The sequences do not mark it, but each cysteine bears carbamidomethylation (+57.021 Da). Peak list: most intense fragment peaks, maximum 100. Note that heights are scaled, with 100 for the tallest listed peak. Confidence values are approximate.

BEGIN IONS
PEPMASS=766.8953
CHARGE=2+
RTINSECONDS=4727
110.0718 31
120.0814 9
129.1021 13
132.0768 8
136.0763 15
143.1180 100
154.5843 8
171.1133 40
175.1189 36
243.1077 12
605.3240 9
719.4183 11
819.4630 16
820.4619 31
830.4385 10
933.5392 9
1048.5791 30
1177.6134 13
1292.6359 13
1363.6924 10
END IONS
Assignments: y1 (175.1189); y5 (605.3240); y7 (819.4630); b2 (171.1133); a2 (143.1180)
Peptide matches:
* GIADEDLTITDLTR, 0.90
Modifications: none
Calculated mass: 1531.7730 Da
Precursor mass error: +2.0 ppm
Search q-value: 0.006
Residues the ladder does not order: G1-I2, A3-L7, T8-I9, T10-T13

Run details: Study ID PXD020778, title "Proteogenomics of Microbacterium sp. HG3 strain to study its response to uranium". organism=Microbacterium sp. Experimental condition: strain: HG3. enzyme=trypsin. Mass spectrometer: Q Exactive HF.